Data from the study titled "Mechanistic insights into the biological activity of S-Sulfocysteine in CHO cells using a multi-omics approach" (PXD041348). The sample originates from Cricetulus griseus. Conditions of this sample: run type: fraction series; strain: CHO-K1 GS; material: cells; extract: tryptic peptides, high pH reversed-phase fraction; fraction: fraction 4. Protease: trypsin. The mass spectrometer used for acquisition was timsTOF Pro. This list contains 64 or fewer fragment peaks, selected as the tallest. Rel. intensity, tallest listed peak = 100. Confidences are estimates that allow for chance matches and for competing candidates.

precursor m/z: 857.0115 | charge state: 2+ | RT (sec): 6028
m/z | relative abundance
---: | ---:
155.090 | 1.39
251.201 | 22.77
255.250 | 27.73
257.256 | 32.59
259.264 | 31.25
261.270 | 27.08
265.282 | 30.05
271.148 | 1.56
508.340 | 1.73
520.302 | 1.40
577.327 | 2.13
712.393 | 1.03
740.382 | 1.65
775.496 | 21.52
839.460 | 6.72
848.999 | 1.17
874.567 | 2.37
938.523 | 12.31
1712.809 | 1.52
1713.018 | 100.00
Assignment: (+304.21)-SQGYVVPGIGK(+304.21)
Probability: 0.99
Runners-up: nothing close
Molecular formula: C66[13C]14H131N15[15N]4O21
Theoretical neutral mass: 1712.0118 Da
Matched intensity: 46%
Bond coverage: 6 of 10
Residues whose order the peaks leave open: S1-Q2, P7-I9, G10-K11
Assigned peaks: 508.340: y2+; 520.302: b2+; 577.327: b3+; 712.393: a4+; 740.382: b4+; 775.496: y5+; 839.460: b5+; 874.567: y6+; 938.523: b6+; 1713.018: prec+